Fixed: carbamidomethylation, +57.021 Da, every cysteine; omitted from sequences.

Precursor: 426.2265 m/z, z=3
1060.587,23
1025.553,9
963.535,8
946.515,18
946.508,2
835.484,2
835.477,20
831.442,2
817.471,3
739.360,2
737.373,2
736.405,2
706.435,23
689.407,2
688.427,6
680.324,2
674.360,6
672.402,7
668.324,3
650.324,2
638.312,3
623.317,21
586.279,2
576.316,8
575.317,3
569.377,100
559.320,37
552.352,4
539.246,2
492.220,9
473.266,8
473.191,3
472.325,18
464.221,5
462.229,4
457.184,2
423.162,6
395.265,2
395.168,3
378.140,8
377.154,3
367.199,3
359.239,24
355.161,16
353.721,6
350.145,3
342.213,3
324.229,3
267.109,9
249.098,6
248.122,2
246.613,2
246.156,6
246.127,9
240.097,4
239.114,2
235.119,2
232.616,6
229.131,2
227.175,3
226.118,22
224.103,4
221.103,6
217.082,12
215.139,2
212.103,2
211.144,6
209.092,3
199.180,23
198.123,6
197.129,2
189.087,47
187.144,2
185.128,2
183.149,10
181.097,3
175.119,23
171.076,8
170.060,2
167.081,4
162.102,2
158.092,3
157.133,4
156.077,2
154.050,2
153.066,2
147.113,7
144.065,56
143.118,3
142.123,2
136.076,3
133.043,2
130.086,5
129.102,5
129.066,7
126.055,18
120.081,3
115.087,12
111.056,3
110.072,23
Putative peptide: DTPQEHPLLAR
Certainty: secure
Mods: none
Elemental formula: C55H89N17O18
Theoretical neutral mass: 1275.6571 Da
Bond coverage: 9 of 10
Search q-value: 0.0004
Measured neutral mass: 1275.658 Da
Fragment annotation:
- y1, 175.119
- y2, 246.156
- y3, 359.239
- y4, 472.325
- y5, 569.377
- y6, 706.435
- y6 2+, 353.721
- y7, 835.477
- y8, 963.535
- y9, 1060.587
- b2, 217.082
- y1-NH3, 158.092
- y2-NH3, 229.131
- y3-NH3, 342.213
- y5-NH3, 552.352
- y6-NH3, 689.407
- y7-H2O, 817.471
- y8-NH3, 946.508
- y8-H2O 2+, 473.266
- a2, 189.087
- internal LA-CO, 157.133
- internal PL-CO, 183.149
- internal LA, 185.128
- internal PQ-CO, 198.123
- internal LL-CO, 199.180
- internal PL, 211.144
- internal PQ, 226.118
- internal LL, 227.175
- internal HP, 235.119
- internal EH-CO, 239.114
- internal EH-H2O, 249.098
- internal EH, 267.109
- internal PLL, 324.229
- internal PQE, 355.161
- internal QEH-H2O, 377.154
- internal QEH, 395.168
- internal PLLA, 395.265
- internal PQEH, 492.220
- immonium H, 110.072

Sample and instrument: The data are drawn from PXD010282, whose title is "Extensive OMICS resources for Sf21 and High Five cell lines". Species listed for the study: Spodoptera frugiperda and Trichoplusia ni. Conditions of this sample: strain: Sf21; material: cells; extract: tryptic peptides, high pH reversed-phase prefractionated; method: MaxQuant Andromeda peak list, HCD FTMS. Cleaved with trypsin. Where isotope peaks gave a fragment's charge, it was converted to its singly charged m/z.